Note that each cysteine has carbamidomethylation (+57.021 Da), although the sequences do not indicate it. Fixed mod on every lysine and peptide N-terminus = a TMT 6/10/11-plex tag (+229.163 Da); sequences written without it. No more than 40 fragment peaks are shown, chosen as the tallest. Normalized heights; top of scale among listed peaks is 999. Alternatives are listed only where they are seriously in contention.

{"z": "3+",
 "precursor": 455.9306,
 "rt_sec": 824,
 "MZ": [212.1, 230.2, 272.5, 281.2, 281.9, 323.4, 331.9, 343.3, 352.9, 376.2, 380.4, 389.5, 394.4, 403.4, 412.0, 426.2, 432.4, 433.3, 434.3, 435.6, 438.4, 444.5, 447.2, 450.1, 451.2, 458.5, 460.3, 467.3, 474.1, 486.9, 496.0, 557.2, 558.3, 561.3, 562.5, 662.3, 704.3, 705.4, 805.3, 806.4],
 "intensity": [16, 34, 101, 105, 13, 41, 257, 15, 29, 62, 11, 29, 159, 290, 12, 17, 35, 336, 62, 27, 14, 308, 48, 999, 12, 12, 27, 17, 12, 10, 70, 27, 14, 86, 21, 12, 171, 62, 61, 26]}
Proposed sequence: TEPFTQGK (99%)
Mods: only the fixed ones
Calculated monoisotopic mass: 1364.7706 Da
Precursor error: -0.4 ppm
Protein: A-kinase anchor protein 12 (AKAP12, Q02952)
Organism: Homo sapiens
Measured neutral mass: 1364.770 Da
Assignments:
y1+ 376.2
y2+ 433.3
y3+ 561.3
y3++ 281.2
y4+ 662.3
y4++ 331.9
b2+ 460.3
b3+ 557.2
b4+ 704.3
b4++ 352.9
b5+ 805.3
b5++ 403.4
b7++ 496.0
b5-H2O++ 394.4
precursor-H2O+++ 450.1
y2+ isotope 434.3
y3+ isotope 562.5
b4+ isotope 705.4
b5+ isotope 806.4

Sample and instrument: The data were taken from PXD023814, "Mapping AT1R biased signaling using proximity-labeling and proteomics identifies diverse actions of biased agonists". Sample: Homo sapiens. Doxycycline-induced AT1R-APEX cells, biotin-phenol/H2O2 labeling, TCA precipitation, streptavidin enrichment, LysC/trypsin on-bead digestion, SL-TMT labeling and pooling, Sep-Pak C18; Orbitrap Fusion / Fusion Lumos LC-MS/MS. Sample details: material: cells (streptavidin-enriched proximity-labeled proteins); genotype: doxycycline-inducible AT1R-APEX overexpression; extract: biotin-streptavidin enrichment; method: TMT multiplexed labeling, Orbitrap. Proteolytic enzyme: trypsin. Precursor fragmentation: CID. Low-resolution MS/MS; allow 0.5 m/z on fragment masses.